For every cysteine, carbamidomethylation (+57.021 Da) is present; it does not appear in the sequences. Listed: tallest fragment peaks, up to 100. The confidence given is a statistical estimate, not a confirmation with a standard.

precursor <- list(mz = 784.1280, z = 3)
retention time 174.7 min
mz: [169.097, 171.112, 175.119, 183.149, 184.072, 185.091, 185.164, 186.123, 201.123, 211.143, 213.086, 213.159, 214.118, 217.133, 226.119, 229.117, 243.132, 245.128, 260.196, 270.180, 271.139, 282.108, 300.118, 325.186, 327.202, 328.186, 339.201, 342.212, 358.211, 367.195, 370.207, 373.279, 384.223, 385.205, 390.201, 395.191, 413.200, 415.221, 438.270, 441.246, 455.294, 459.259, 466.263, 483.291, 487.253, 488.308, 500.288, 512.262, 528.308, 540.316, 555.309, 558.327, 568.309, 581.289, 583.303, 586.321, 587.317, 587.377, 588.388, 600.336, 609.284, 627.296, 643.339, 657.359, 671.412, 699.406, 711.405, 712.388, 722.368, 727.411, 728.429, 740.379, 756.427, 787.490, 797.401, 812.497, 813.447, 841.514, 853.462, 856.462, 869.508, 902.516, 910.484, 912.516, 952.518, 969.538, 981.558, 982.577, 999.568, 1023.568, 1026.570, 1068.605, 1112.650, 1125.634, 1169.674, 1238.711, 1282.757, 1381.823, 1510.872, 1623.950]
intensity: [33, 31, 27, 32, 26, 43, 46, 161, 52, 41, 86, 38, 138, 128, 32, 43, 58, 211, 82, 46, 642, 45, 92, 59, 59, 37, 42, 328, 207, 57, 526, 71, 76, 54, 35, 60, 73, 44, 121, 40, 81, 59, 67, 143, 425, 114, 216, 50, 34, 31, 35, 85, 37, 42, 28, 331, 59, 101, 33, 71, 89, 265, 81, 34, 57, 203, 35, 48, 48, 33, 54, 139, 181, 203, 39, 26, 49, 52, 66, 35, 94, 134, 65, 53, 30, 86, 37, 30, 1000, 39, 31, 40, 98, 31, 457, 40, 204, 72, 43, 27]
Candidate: GVNVIPFLEVIGLPDSIVDILK (confidence 99%)
Molecular formula: C111H184N24O31; Monoisotopic mass: 2349.3559 Da; Error: +2.7 ppm; Protein match: Protein FAM210A (Fam210a, Q8BGY7); Location: 160-181; Observed mass: 2349.362 Da
Peak identities: 260.196 = y2, 373.279 = y3, 488.308 = y4, 587.377 = y5, 787.490 = y7, 902.516 = y8, 999.568 = y9, 500.288 = y9++, 1112.650 = y10, 1169.674 = y11, 1282.757 = y12, 1381.823 = y13, 1510.872 = y14, 1623.950 = y15, 271.139 = b3, 370.207 = b4, 483.291 = b5, 727.411 = b7, 969.538 = b9, 1068.605 = b10, 1238.711 = b12, 981.558 = y9-H2O, 982.577 = y18-NH3++, 466.263 = b5-NH3, 952.518 = b9-NH3, 342.212 = a4, 455.294 = a5, 171.112 = internal-IG, 183.149 = internal-IP-CO, 185.091 = internal-PD-CO, 185.164 = internal-VI-CO, 186.123 = internal-VN-CO, 201.123 = internal-SI, 211.143 = internal-IP, 213.086 = internal-PD, 213.159 = internal-VI, 214.118 = internal-VN, 217.133 = internal-PF-CO, 229.117 = internal-EV, 243.132 = internal-LE, 245.128 = internal-PF, 270.180 = internal-VIG, 282.108 = internal-PDS-H2O, 300.118 = internal-PDS, 327.202 = internal-NVI, 328.186 = internal-IVD, 358.211 = internal-IPF, 390.201 = internal-FLE, 413.200 = internal-LPDS, 415.221 = internal-DSIV, 487.253 = internal-PFLE, 586.321 = internal-PFLEV, 627.296 = internal-PDSIVD, 699.406 = internal-PFLEVI

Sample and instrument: Sample species: Mus musculus. Sample details: genotype: wild type. Peptides were generated by digestion with trypsin. Data were collected with HCD fragmentation on Q Exactive Plus.